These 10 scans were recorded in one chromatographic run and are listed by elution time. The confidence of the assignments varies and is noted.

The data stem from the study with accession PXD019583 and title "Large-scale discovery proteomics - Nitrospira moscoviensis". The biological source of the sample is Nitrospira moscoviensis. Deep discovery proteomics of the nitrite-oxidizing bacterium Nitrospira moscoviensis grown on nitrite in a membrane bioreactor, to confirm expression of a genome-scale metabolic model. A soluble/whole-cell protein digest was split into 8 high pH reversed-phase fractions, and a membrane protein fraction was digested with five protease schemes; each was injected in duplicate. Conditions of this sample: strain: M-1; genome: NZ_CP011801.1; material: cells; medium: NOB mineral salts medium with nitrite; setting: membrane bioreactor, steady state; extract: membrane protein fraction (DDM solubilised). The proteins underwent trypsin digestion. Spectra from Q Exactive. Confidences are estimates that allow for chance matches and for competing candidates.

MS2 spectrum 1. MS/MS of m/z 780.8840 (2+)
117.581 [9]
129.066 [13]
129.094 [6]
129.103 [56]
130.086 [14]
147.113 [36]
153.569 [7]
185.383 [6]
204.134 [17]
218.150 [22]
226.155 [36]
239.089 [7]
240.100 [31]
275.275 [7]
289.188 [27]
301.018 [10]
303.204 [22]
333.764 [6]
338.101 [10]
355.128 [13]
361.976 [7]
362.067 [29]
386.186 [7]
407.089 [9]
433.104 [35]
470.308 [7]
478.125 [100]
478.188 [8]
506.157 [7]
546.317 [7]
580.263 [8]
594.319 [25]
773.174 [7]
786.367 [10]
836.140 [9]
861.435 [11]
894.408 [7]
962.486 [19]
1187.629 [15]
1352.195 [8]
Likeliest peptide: EQDPKTGEEGSIAAK as its M+1 isotope
Estimated probability: 0.99
Could also be: none close
Intensity explained: 39%
Annotated peaks: y(1)-H2O+ at 129.103 | y(1)-NH3+ at 130.086 | y(1)+ at 147.113 | y(2)+ at 218.150 | b(2)-H2O+ at 240.100 | y(3)+ at 289.188 | b(3)-H2O+ at 355.128 | y(12)++ at 594.319 | y(9)+ at 861.435 | y(10)+ at 962.486 | y(12)+ at 1187.629

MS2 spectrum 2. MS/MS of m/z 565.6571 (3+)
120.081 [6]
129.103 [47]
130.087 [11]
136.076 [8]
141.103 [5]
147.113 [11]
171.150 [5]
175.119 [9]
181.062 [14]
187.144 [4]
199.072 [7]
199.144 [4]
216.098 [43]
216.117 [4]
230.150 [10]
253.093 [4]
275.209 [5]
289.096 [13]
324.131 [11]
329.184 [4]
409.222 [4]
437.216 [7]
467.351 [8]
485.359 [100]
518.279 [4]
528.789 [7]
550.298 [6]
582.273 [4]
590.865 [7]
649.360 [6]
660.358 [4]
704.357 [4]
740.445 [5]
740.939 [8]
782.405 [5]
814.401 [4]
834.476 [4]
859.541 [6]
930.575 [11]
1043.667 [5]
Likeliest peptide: SQIADHLAGK(cam)AGITKK
Estimated probability: 0.65
Could also be: none close
Annotated peaks: y(1)-H2O+ at 129.103 | y(1)-NH3+ at 130.087 | y(1)+ at 147.113 | b(2)-NH3+ at 199.072 | b(2)+ at 216.098 | y(2)+ at 275.209 | int. ADH at 324.131 | b(3)+ at 329.184 | int. IADH at 437.216 | y(11)++ at 590.865 | b(13)++ at 660.358 | y(14)++ at 740.445 | y(8)+ at 859.541 | y(9)+ at 930.575 | y(10)+ at 1043.667

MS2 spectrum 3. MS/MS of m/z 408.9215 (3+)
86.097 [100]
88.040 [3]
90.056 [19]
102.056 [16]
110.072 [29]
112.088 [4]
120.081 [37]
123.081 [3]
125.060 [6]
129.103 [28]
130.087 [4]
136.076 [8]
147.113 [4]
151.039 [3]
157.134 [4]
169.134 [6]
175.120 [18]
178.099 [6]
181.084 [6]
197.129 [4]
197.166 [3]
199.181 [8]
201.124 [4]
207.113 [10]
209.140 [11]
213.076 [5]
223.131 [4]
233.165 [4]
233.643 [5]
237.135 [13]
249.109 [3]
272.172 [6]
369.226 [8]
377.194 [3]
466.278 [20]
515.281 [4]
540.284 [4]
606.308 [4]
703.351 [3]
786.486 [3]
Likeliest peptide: no reliable match

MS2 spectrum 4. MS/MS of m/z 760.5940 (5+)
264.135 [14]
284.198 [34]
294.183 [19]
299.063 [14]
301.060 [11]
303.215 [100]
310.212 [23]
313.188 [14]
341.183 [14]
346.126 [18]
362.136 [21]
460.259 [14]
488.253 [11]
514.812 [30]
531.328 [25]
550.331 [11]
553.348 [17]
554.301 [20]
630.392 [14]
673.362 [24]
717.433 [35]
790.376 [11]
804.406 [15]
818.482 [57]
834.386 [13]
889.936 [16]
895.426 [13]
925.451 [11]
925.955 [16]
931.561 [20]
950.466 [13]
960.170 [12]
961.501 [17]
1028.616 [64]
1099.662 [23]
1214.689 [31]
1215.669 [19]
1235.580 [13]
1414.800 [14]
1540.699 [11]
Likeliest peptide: GILQYSEEPIVSIDQKGDDHSATVDAPLTSVIDKR as its M+2 isotope
Estimated probability: 0.85
Could also be: none close
Intensity explained: 59%
Annotated peaks: b(3)+ at 284.198 | y(2)+ at 303.215 | int. PIV at 310.212 | int. SEE at 346.126 | y(9)++ at 514.812 | y(4)+ at 531.328 | y(10)++ at 550.331 | y(5)+ at 630.392 | y(6)+ at 717.433 | y(7)+ at 818.482 | y(8)+ at 931.561 | y(18)-H2O++ at 961.501 | y(9)+ at 1028.616 | y(10)+ at 1099.662 | y(11)+ at 1214.689 | y(13)+ at 1414.800

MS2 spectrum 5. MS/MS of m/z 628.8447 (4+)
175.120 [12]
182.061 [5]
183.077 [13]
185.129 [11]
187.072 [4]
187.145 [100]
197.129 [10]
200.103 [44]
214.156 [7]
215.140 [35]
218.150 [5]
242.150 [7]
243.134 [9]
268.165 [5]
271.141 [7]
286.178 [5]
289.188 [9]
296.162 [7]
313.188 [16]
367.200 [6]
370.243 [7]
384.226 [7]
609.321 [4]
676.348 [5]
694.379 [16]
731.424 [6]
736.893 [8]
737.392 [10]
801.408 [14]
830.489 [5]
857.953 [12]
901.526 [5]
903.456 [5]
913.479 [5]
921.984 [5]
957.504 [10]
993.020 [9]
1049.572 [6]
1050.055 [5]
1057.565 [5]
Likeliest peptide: TLAQLAAQLEAIEKQRAEEEAAK as its M+1 isotope
Estimated probability: 0.99
Could also be: none close
Intensity explained: 77%
Annotated peaks: int. LA at 185.129 | a(2)+ at 187.145 | b(2)-H2O+ at 197.129 | int. AQ at 200.103 | int. QL-CO at 214.156 | b(2)+ at 215.140 | y(2)+ at 218.150 | int. QL at 242.150 | int. LE at 243.134 | b(3)-H2O+ at 268.165 | int. AAQ at 271.141 | b(3)+ at 286.178 | y(3)+ at 289.188 | int. LAQ at 313.188 | int. AQLA at 384.226 | y(13)++ at 736.893 | y(13)++ isotope at 737.392 | y(14)++ at 801.408 | y(15)++ at 857.953 | y(8)+ at 903.456 | y(16)-NH3++ at 913.479 | y(16)++ at 921.984 | y(17)++ at 957.504 | y(18)++ at 993.020 | y(19)++ at 1049.572

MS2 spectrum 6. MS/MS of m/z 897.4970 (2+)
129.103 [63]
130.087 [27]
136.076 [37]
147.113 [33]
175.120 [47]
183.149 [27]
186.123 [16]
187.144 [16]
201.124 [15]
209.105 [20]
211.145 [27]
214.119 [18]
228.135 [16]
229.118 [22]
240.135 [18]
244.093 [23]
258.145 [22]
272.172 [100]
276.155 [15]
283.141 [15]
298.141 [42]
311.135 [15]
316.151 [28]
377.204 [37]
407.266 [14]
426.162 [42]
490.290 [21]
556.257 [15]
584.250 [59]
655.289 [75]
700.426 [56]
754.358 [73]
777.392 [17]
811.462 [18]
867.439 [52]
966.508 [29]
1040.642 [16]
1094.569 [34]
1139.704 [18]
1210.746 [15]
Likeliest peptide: (fo)-SLSMHAVLVQPLLTEK
Estimated probability: 0.80
Could also be: none close
Annotated peaks: y(1)-H2O+ at 129.103 | y(1)-NH3+ at 130.087 | y(1)+ at 147.113 | int. PL-CO at 183.149 | a(2)+ at 201.124 | int. HA at 209.105 | int. PL at 211.145 | int. VQ at 228.135 | b(2)+ at 229.118 | y(2)-H2O+ at 258.145 | y(2)+ at 276.155 | b(3)-H2O+ at 298.141 | b(3)+ at 316.151 | y(3)+ at 377.204 | y(4)+ at 490.290 | a(5)+ at 556.257 | b(5)+ at 584.250 | b(6)+ at 655.289 | y(6)+ at 700.426 | b(7)+ at 754.358 | y(7)-NH3+ at 811.462 | b(8)+ at 867.439 | b(9)+ at 966.508 | y(9)+ at 1040.642 | b(10)+ at 1094.569 | y(10)+ at 1139.704 | y(11)+ at 1210.746

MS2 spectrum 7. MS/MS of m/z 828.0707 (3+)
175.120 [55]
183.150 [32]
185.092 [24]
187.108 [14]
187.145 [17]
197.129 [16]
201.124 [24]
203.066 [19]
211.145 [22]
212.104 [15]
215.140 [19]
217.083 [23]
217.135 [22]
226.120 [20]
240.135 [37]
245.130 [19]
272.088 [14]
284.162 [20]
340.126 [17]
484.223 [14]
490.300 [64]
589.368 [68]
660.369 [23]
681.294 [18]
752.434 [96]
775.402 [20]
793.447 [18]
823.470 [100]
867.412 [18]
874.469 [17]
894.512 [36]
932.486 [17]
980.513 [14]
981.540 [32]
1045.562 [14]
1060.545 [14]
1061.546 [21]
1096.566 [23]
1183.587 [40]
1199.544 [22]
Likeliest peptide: EKFNPFGYTDVSDSAAYVTTLR as its M+1 isotope
Estimated probability: 0.90
Could also be: none close
Intensity explained: 66%
Annotated peaks: y(1)+ at 175.120 | int. VS at 187.108 | int. TL-CO at 187.145 | int. TL-H2O at 197.129 | int. VT at 201.124 | int. SD at 203.066 | int. NP at 212.104 | int. TL at 215.140 | int. TD at 217.083 | int. PF-CO at 217.135 | b(2)-H2O+ at 240.135 | int. PF at 245.130 | y(4)+ at 490.300 | y(5)+ at 589.368 | int. PFGYTD at 681.294 | y(6)+ at 752.434 | y(7)+ at 823.470 | y(8)+ at 894.512 | y(9)+ at 981.540 | y(10)+ at 1096.566 | b(10)+ at 1199.544

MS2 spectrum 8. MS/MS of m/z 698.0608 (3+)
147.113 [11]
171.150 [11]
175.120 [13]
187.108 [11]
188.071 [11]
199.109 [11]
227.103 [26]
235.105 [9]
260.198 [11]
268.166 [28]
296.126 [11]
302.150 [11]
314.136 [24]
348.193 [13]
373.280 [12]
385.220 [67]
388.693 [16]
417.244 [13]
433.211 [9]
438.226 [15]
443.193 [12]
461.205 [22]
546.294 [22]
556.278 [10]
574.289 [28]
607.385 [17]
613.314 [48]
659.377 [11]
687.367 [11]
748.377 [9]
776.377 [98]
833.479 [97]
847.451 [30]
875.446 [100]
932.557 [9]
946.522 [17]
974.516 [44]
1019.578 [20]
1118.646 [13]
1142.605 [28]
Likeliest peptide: RIDPMYVVVSVPESFLLK
Estimated probability: 0.99
Could also be: none close
Intensity explained: 82%; Cleavage: one end was not made by the enzyme
Annotated peaks: y(1)+ at 147.113 | int. VS at 187.108 | int. PE-CO at 199.109 | int. PE at 227.103 | y(2)+ at 260.198 | int. PES-H2O at 296.126 | int. PES at 314.136 | int. SFL at 348.193 | y(3)+ at 373.280 | b(3)+ at 385.220 | b(6)++ at 388.693 | y(7)++ at 417.244 | b(7)++ at 438.226 | int. PESF at 461.205 | int. PESFL at 574.289 | y(5)+ at 607.385 | b(5)+ at 613.314 | b(6)+ at 776.377 | y(7)+ at 833.479 | a(7)+ at 847.451 | b(7)+ at 875.446 | a(8)+ at 946.522 | b(8)+ at 974.516 | y(9)+ at 1019.578 | y(10)+ at 1118.646 | b(10)-H2O+ at 1142.605

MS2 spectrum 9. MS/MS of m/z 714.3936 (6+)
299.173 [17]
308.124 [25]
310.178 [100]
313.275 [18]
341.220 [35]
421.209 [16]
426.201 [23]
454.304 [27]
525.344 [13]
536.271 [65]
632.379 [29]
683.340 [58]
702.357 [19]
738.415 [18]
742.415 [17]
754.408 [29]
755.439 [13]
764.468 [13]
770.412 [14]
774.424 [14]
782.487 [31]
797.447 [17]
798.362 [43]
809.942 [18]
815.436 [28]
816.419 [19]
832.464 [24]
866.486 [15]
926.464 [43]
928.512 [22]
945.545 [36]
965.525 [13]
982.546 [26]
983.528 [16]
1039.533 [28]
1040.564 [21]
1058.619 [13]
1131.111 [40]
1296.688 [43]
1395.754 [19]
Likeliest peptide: LLINLASGYLFGSGEDQLKPAGAEALKQVGSILKDFPEYK as its M+1 isotope
Estimated probability: 0.90
Could also be: none close
Intensity explained: 67%
Annotated peaks: int. NLA at 299.173 | int. SGY at 308.124 | y(2)+ at 310.178 | int. LIN at 341.220 | y(3)-H2O+ at 421.209 | int. PAGAE at 426.201 | b(4)+ at 454.304 | y(4)+ at 536.271 | y(5)+ at 683.340 | y(21)+++ at 754.408 | b(8)-H2O+ at 764.468 | b(8)+ at 782.487 | y(6)+ at 798.362 | y(7)+ at 926.464 | b(9)-NH3+ at 928.512 | b(9)+ at 945.545 | y(8)+ at 1039.533 | b(10)+ at 1058.619 | y(21)++ at 1131.111 | y(11)+ at 1296.688 | y(12)+ at 1395.754

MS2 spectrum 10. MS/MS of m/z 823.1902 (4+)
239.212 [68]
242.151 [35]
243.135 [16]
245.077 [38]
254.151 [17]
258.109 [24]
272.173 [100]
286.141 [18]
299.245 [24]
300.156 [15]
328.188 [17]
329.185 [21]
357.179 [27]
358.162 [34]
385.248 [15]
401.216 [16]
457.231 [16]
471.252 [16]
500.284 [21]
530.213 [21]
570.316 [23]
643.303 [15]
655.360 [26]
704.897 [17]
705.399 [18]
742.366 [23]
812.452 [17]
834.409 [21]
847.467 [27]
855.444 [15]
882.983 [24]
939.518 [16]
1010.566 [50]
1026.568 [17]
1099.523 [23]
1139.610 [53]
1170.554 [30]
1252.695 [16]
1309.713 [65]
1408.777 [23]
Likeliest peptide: LVDELGDLEDAIQLAADVVGIEGEPKVVEPR as its M+1 isotope
Estimated probability: 0.98
Could also be: none close
Intensity explained: 77%
Annotated peaks: int. IQ at 242.151 | int. EL at 243.135 | int. DE at 245.077 | int. AAD at 258.109 | y(2)+ at 272.173 | int. LGD at 286.141 | int. ELG at 300.156 | b(3)+ at 328.188 | int. AADV at 357.179 | int. DEL at 358.162 | y(3)+ at 401.216 | b(4)+ at 457.231 | y(4)+ at 500.284 | b(5)+ at 570.316 | y(12)++ at 655.360 | y(13)++ at 704.897 | y(13)++ isotope at 705.399 | b(7)+ at 742.366 | y(16)++ at 847.467 | b(8)+ at 855.444 | y(17)++ at 882.983 | y(18)++ at 939.518 | y(9)+ at 1010.566 | b(10)+ at 1099.523 | y(10)+ at 1139.610 | b(11)+ at 1170.554 | y(11)+ at 1252.695 | y(12)+ at 1309.713 | y(13)+ at 1408.777